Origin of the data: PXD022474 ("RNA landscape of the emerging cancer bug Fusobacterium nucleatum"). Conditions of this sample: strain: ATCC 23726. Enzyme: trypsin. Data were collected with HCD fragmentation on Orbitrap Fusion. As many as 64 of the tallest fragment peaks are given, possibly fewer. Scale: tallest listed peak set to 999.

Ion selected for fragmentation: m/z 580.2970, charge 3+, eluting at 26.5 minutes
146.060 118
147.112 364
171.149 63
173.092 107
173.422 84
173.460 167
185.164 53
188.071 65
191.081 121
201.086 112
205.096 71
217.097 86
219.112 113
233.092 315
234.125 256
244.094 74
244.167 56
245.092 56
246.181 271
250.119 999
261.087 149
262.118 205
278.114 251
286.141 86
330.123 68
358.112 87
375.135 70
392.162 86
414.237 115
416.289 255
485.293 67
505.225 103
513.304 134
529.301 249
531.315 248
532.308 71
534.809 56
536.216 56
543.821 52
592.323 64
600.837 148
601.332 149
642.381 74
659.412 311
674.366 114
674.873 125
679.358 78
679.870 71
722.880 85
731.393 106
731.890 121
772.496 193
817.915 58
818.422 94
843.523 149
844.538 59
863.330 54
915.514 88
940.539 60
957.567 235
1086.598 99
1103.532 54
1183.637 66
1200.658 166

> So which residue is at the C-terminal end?
It is lysine (K).

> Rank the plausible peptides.
1) NYNFNENAIKDGIVK (secure, 99%)

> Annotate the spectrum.
147.11 y1, 246.18 y2, 416.29 y4, 531.32 y5, 659.41 y6, 772.50 y7, 843.52 y8, 957.57 y9, 1086.60 y10, 543.82 y10^2, 1200.66 y11, 600.84 y11^2, 674.37 y12^2, 731.39 y13^2, 278.11 b2, 392.16 b3, 513.30 y5-18, 642.38 y6-17, 940.54 y9-17, 534.81 y10-18^2, 1183.64 y11-17, 592.32 y11-17^2, 722.88 y13-17^2, 261.09 b2-17, 375.14 b3-17, 250.12 a2, 234.13 int. NF-28, 244.09 int. NE, 262.12 int. NF, 286.14 int. DGI, 414.24 int. IKDG, 674.87 y12^2 13C, 731.89 y13^2 13C

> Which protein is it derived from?
Putative phage tail component domain protein (HMPREF0397_1336, D5RDQ1), residues 26 to 40.

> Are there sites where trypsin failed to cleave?
1 skipped, after K10.

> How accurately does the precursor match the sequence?
The calculated m/z equals 580.2968; accordingly, the error equals +0.3 ppm.